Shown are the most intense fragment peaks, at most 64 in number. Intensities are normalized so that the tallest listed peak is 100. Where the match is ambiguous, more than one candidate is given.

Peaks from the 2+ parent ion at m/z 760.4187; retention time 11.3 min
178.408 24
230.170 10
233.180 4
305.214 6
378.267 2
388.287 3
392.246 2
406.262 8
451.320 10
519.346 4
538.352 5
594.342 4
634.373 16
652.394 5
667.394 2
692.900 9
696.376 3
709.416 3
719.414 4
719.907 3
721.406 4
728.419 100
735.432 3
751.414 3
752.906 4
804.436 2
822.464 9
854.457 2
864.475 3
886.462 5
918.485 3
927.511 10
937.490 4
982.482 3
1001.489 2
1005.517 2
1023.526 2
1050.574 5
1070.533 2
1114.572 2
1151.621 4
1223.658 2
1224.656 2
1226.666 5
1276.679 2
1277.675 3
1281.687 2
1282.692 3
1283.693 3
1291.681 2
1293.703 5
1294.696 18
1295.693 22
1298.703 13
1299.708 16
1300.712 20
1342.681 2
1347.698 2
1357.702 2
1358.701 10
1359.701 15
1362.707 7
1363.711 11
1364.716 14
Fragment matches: 451.320: y1 +K(tmtpro), 538.352: y2 +S, 652.394: y3 +N, 886.462: y5 +SM(ox), 1001.489: y6 +D, 1114.572: y7 +L, 406.262: b1 +(tmtpro)-T, 519.346: b2 +L, 634.373: b3 +D, 721.406: b4 +S, 982.482: b6 +M(ox)N, 735.432: y4-CH4SO, 822.464: y5-CH4SO, 937.490: y6-CH4SO, 1050.574: y7-CH4SO, 918.485: b6-CH4SO, 1005.517: b7-CH4SO, 378.267: a1, 728.419: p-CH4SO 2+, 751.414: p-H2O 2+, 305.214: tag ion
ID: (tmtpro)-TLDSM(ox)NSK(tmtpro) (confidence 0.90)
Mods: a TMTpro tag on the N-terminus, oxidation on M5 and a TMTpro tag on K8 | Intensity explained: 42% | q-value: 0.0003 | Source protein: Glycogen [starch] synthase, muscle (GYS1, P13807) | Species: Homo sapiens | Measured neutral mass: 1518.823 Da | Residues whose order the peaks leave open: none

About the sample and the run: The sample is from Homo sapiens. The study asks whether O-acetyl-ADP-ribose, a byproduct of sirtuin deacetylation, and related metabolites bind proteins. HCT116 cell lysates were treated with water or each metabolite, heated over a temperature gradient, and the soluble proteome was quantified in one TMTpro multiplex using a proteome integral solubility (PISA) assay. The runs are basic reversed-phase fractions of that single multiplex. Proteins were proteolysed with trypsin. The spectra come from Orbitrap Fusion Lumos, and fragmentation was by HCD.